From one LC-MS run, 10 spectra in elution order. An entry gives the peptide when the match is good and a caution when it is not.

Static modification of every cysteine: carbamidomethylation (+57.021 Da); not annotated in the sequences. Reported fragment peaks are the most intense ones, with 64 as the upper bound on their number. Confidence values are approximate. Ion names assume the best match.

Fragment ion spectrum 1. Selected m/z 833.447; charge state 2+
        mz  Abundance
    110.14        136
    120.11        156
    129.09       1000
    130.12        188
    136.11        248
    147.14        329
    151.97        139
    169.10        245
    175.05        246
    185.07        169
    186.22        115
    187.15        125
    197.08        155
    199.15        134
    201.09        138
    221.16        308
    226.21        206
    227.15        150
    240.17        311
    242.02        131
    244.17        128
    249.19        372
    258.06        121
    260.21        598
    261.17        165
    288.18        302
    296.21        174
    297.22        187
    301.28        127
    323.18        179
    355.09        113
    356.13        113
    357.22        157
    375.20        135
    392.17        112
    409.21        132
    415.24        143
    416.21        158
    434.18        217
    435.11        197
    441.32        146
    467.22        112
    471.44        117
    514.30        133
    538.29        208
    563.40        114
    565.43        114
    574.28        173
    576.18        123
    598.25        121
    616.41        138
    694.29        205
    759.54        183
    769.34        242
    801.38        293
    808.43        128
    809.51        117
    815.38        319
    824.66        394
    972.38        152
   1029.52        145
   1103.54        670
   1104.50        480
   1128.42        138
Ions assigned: y1 +K at 147.14, y2 +L at 260.21, y3 +D at 375.20, y4 +Y at 538.29, y6 +GV at 694.29, y7 +N at 808.43, y10 +PVV at 1103.54, y11++ +K at 616.41, b2 +FT at 249.19, b5 +GQ[Deamidated]K at 563.40, b7 +PV at 759.54, b9 +VN at 972.38, b10 +G at 1029.52, b11 +V at 1128.42, y1-H2O at 129.09, y3-H2O at 357.22, b3-H2O at 288.18, a2 at 221.16, parent-H2O++ at 824.66, Y immonium at 136.11, y10 13C at 1104.50
Possible identities:
* FTGQ[Deamidated]KPVVNGVYDLK, uncertain, 55%
* FTGQKPVVN[Deamidated]GVYDLK, uncertain, 40%
The peaks do not settle the modification site.

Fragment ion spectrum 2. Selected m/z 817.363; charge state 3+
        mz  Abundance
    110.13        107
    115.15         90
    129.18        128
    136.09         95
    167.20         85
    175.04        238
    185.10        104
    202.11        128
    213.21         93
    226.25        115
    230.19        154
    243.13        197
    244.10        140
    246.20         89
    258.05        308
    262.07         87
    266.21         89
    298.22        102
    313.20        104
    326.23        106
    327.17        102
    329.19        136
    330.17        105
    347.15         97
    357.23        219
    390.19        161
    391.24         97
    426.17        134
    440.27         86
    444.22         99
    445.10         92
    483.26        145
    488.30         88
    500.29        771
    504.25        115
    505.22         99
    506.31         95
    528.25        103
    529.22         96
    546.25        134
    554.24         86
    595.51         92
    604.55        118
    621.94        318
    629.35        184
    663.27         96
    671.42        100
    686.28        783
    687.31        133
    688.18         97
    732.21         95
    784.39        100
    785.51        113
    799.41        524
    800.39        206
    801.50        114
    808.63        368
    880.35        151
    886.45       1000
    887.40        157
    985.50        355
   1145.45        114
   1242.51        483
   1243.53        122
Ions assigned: y1 +R at 175.04, y4 +PVE at 500.29, y5 +E at 629.35, y6 +G at 686.28, y7 +L at 799.41, y8 +S at 886.45, y9 +V at 985.50, y10 +C at 1145.45, y11 +P at 1242.51, y11++ at 621.94, b2 +SN at 202.11, b5 +QN[Deamidated]T at 546.25, y4-NH3 at 483.26, b5-H2O at 528.25, y6 13C at 687.31, y7 13C at 800.39, y8 13C at 887.40, y11 13C at 1243.53
Possible identities:
* SNQN[Deamidated]TCINQM[Oxidation]PCVSLGEPVER, uncertain, 50%
* SNQNTCIN[Deamidated]QM[Oxidation]PCVSLGEPVER, outside chance, 25%
* SNQNTCINQ[Deamidated]M[Oxidation]PCVSLGEPVER, outside chance, 10%
* SNQ[Deamidated]NTCINQM[Oxidation]PCVSLGEPVER, outside chance, 5%
The peaks do not settle the modification site.

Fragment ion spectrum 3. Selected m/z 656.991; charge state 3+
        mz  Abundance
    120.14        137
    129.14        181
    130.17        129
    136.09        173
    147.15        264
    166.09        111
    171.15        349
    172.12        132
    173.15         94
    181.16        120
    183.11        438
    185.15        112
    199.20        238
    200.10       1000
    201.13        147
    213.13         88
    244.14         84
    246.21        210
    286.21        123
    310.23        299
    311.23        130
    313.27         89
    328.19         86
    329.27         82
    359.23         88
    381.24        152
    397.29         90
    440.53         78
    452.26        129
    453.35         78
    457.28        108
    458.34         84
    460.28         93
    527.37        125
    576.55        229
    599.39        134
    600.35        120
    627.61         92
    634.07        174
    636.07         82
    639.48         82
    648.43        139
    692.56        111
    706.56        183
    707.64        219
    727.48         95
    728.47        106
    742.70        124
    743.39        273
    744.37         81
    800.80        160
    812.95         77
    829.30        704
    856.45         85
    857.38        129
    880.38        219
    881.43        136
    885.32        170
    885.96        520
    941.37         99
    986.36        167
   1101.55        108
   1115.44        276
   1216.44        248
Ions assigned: y1 +K at 147.15, y2 +V at 246.21, y3 +I at 359.23, y6 +CSH at 743.39, y7 +H at 880.38, y7++ at 440.53, y10++ +GTI at 576.55, y11++ +N[Deamidated] at 634.07, y12++ +F at 707.64, y15++ +GDA at 829.30, y16++ +L at 885.32, b2 +AQ at 200.10, b3 +L at 313.27, y1-H2O at 129.14, b2-NH3 at 183.11, b9-H2O at 857.38, b14-H2O++ at 728.47, a5 at 457.28, F immonium at 120.14, y6 13C at 744.37, y7 13C at 881.43
Possible identities:
* AQLGDAFN[Deamidated]GTIHCSHIVK, probable, 85%
Elemental formula: C85H133N25O27S

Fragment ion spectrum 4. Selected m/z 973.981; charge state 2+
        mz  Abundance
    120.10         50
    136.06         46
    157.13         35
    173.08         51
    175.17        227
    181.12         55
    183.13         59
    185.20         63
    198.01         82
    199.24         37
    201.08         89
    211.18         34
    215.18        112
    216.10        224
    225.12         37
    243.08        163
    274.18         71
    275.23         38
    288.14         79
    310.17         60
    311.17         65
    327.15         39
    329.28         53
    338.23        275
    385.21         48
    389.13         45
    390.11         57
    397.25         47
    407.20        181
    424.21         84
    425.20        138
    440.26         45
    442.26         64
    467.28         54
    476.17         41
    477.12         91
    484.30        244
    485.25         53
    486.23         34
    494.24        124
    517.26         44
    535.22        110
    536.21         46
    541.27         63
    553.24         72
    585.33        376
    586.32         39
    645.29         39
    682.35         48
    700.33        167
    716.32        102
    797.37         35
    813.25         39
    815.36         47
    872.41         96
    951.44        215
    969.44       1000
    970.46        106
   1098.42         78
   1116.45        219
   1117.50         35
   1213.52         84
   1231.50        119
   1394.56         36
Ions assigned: y1 +R at 175.17, y2 +V at 274.18, y4 +PI at 484.30, y5 +T at 585.33, y6 +D at 700.33, y7 +D at 815.36, y8 +G at 872.41, y9 +P at 969.44, y10 +F at 1116.45, y11 +D at 1231.50, y12 +Y at 1394.56, b2 +EL at 243.08, b4 +LS[Dehydrated] at 425.20, b5 +Q at 553.24, b6 +Y at 716.32, y1-H2O at 157.13, y4-NH3 at 467.28, y6-H2O at 682.35, y7-H2O at 797.37, y9-H2O at 951.44, y10-H2O at 1098.42, y11-H2O at 1213.52, b2-H2O at 225.12, b3-H2O at 338.23, b4-H2O at 407.20, b5-H2O at 535.22, b7-H2O at 813.25, a2 at 215.18, a4 at 397.25, F immonium at 120.10, Y immonium at 136.06, y5 13C at 586.32, y9 13C at 970.46, y10 13C at 1117.50
Possible identities:
* ELLS[Dehydrated]QYDFPGDDTPIVR, favoured, 75%
* E[Dehydrated]LLSQYDFPGDDTPIVR, outside chance, 10%
The peaks do not settle the modification site.

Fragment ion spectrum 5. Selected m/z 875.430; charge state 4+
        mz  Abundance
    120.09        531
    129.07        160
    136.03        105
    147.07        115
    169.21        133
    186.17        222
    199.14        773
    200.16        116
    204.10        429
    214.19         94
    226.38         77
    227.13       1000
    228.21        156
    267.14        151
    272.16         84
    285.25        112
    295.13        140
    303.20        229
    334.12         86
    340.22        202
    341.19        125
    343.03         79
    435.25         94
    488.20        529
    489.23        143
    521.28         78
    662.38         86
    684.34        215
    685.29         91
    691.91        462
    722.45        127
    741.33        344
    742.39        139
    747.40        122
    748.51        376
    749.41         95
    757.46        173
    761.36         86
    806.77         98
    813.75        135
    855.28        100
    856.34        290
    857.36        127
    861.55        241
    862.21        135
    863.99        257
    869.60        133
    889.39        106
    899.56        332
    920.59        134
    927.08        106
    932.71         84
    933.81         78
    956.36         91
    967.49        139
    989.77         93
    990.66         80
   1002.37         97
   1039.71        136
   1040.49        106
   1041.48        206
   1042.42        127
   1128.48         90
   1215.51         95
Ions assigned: y1 +K at 147.07, y2 +G at 204.10, y3 +V at 303.20, y5 +GQ at 488.20, y7 +PV at 684.34, y7++ at 343.03, y8 +G at 741.33, y9 +N[Deamidated] at 856.34, y11 +GQ at 1041.48, y11++ at 521.28, y12 +S at 1128.48, y13 +S at 1215.51, y18++ at 889.39, b2 +LI at 227.13, b3 +L at 340.22, b14++ at 722.45, b16++ +YD at 861.55, b17++ +M at 927.08, y1-H2O at 129.07, b6-H2O at 662.38, a2 at 199.14, b18-H2O++ or y10-NH3 at 967.49, F immonium at 120.09, Y immonium at 136.03, y5 13C at 489.23, y7 13C at 685.29, y8 13C at 742.39, y9 13C at 857.36, y11 13C at 1042.42
Possible identities:
* LILPDQGLHVDGGQYDMVNAFSSGQN[Deamidated]GPVGQVGK, favoured, 75%
* LILPDQGLHVDGGQYDMVNAFSSGQNGPVGQ[Deamidated]VGK, outside chance, 5%
The peaks do not settle the modification site.

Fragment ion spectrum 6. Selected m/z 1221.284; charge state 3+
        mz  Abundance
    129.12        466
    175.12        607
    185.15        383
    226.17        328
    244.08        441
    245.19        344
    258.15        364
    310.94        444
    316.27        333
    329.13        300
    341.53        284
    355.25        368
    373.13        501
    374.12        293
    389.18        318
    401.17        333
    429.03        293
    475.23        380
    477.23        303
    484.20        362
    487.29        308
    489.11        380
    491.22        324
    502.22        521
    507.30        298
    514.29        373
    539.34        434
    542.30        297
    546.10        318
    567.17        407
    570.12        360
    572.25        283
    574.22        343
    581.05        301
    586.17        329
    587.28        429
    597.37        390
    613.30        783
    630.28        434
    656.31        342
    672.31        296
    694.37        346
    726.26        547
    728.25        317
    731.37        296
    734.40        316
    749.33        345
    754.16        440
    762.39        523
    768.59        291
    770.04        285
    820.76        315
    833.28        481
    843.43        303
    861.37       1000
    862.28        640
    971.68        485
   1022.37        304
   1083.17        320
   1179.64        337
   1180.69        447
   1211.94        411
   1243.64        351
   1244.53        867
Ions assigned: y1 +R at 175.12, y6 at 630.28, b2 +KD at 244.08, b3 +E at 373.13, b4 +E at 502.22, b6 +LF at 762.39, b7 +V at 861.37, b4-H2O at 484.20, b7-H2O at 843.43, b7 13C at 862.28
Possible identities:
* KDEELFVPEEQFELRPEM[Oxidation]YPGLAGPIPTTVGR picked at isotope +1, probable, 90%
Elemental formula: C165H254N40O52S

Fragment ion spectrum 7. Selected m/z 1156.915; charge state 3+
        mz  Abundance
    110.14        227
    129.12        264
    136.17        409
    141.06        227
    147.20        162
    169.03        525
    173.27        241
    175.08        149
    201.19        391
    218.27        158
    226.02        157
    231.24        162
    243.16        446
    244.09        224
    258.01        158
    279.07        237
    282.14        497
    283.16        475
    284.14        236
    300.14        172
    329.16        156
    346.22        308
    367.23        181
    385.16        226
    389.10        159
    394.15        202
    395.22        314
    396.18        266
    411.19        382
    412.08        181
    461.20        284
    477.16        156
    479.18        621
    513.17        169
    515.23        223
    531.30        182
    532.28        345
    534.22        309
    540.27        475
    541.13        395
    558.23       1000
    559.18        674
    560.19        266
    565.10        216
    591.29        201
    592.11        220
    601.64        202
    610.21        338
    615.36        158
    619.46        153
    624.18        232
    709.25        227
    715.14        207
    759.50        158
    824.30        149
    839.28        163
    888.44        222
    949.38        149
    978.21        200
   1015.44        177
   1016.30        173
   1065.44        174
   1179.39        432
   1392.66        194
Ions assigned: y1 +K at 147.20, y3 +QA at 346.22, y4 +M at 477.16, y5 +N at 591.29, y8 +QVM at 949.38, y16+++ at 619.46, b2 +[Delta:H(2)C(2)]-AA at 169.03, b4 +NK at 411.19, b5 +F at 558.23, b12++ at 615.36, y1-H2O at 129.12, y3-NH3 at 329.16, b4-NH3 at 394.15, b5-H2O at 540.27, b7-NH3 at 709.25, a2 at 141.06, Y immonium at 136.17
Possible identities:
* [Delta:H(2)C(2)]-AANKFPAIIYGGSEAPIAIELDHDQVMNMQAK, uncertain, 40%

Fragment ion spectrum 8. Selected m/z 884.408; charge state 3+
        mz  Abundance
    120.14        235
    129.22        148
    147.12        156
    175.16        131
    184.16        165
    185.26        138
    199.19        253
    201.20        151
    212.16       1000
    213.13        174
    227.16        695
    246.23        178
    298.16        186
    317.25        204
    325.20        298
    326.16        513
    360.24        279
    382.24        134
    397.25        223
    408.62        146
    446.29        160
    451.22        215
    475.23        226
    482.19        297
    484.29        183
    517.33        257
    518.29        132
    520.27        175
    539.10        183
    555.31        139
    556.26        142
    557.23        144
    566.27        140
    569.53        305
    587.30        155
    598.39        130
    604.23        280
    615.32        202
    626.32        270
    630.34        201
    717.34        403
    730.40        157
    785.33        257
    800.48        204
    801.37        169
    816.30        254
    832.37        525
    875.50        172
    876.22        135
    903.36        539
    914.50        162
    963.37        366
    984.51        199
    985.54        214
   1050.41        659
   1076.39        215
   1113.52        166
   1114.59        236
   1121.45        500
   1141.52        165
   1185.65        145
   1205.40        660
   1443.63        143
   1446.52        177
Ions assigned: y1 +R at 175.16, y2 +A at 246.23, y3 +N at 360.24, y4 +D at 475.23, y5 +E at 604.23, y6 +L at 717.34, y7 +D at 832.37, y8 +A at 903.36, y9 +F at 1050.41, y10 +A at 1121.45, y13 +PEV at 1446.52, b4 at 451.22, b5 +F at 598.39, b6 +W[Dioxidation] at 816.30, b6++ at 408.62, b7 +M[Oxidation] at 963.37, b7++ at 482.19, b8 +L at 1076.39, b9 +E at 1205.40, F immonium at 120.14
Possible identities:
* HLAEFW[Dioxidation]M[Oxidation]LEPEVAFADLEDNAR, probable, 85%
Elemental formula: C118H171N29O39S

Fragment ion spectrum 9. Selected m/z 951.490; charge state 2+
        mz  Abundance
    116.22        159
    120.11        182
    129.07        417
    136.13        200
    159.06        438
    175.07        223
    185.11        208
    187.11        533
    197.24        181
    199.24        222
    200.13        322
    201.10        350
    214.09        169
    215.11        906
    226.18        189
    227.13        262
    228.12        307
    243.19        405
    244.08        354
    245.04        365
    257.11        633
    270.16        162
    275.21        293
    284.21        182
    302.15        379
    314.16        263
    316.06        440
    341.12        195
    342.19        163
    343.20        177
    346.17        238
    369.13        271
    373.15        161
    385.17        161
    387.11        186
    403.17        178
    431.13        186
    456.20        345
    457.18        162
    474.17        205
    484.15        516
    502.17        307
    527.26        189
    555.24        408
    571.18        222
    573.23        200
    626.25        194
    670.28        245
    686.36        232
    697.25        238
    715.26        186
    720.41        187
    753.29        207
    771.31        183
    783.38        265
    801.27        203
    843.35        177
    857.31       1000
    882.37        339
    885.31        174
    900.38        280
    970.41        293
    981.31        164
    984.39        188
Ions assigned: y2 +E[Methyl]L at 275.21, y3 +A at 346.17, y6 +KLV at 686.36, b2 +SV at 187.11, b3 +D at 302.15, b4 +E at 431.13, b5 +A at 502.17, b6 +A at 573.23, b3-H2O at 284.21, b5-H2O at 484.15, b6-H2O at 555.24, b7-NH3 at 670.28, b10-H2O at 984.39, a2 at 159.06, a4 at 403.17, a5 at 474.17
Possible identities:
* SVDEAANSDIVDKLVAE[Methyl]L, probable, 85%
Elemental formula: C81H136N20O32

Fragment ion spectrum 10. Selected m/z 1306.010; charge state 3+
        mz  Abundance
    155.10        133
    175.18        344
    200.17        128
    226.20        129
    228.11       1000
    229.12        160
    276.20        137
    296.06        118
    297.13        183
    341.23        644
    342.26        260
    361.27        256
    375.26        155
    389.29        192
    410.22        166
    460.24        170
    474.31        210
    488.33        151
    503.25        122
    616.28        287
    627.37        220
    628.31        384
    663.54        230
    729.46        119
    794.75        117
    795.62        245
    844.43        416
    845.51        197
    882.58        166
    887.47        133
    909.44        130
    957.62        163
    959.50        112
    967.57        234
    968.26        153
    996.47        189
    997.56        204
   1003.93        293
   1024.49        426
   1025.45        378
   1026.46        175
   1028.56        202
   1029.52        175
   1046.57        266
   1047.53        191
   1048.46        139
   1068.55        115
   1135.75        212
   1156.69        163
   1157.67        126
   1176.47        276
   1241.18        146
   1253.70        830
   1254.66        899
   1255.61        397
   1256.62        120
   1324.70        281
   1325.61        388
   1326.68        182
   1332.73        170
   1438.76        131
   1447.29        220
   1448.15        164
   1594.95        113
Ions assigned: y1 +R at 175.18, y3 +SV at 361.27, y4 +L at 474.31, y8 at 844.43, y9 +L at 957.62, y10 +A at 1028.56, y12 +GA at 1156.69, y13 +P at 1253.70, y13++ at 627.37, y14 +A at 1324.70, y19++ at 967.57, b2 +LN at 228.11, b3 +L at 341.23, b4 +F at 488.33, b5 +Q at 616.28, b6 +L at 729.46, b8 +SA at 887.47, b9 +H at 1024.49, y24-H2O++ at 1254.66, a2 at 200.17, a4 at 460.24, y8 13C at 845.51, y12 13C at 1157.67
Possible identities:
* LNLFQLSAHPGIVQEGYDETDEIAPGAALGSLLLSVR + a sodium ion in place of a proton (+21.982 Da) (site open), probable, 90%

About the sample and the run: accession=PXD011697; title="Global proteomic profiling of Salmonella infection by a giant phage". Sample source (organism): Salmonella phage SPN3US. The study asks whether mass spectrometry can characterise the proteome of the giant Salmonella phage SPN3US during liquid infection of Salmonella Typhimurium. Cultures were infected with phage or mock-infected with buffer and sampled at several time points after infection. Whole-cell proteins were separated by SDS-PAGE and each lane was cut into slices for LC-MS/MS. Recorded for this sample: material: cells; medium: M9CA medium with glucose. Cleavage enzyme: trypsin. Which instrument? Orbitrap Fusion Lumos. Fragment tolerance: 0.5 m/z.